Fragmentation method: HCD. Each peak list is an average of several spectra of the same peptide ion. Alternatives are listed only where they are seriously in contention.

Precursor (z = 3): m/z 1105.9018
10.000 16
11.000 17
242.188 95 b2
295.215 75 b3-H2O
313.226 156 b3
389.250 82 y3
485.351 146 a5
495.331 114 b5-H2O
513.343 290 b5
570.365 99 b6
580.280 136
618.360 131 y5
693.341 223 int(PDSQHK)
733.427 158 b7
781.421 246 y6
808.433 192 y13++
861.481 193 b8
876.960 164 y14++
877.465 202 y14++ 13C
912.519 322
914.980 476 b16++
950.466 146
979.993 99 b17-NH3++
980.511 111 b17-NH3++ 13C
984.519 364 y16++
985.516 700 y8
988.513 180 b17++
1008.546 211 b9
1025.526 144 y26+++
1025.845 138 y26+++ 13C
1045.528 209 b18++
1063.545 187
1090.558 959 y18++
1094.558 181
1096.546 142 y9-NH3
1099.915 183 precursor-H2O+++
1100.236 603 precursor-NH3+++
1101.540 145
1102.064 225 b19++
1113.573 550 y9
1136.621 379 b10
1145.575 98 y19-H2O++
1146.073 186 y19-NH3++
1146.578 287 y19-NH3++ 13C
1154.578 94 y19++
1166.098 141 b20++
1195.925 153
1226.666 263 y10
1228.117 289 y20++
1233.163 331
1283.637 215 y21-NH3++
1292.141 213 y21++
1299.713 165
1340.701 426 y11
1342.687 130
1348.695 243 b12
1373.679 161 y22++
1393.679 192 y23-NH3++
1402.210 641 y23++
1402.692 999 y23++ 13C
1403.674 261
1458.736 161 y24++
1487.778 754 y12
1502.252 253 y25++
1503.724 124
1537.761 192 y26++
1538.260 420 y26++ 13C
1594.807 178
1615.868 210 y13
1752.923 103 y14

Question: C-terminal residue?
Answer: R (arginine).

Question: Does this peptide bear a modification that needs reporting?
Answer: No, none.

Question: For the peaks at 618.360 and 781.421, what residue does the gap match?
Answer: A residue mass of 163.063, that of tyrosine (Y), matches the observed gap of 163.061.

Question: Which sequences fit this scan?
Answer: KLASLGYQFQPDSQHKFNIQGFYTQTLR (0.98)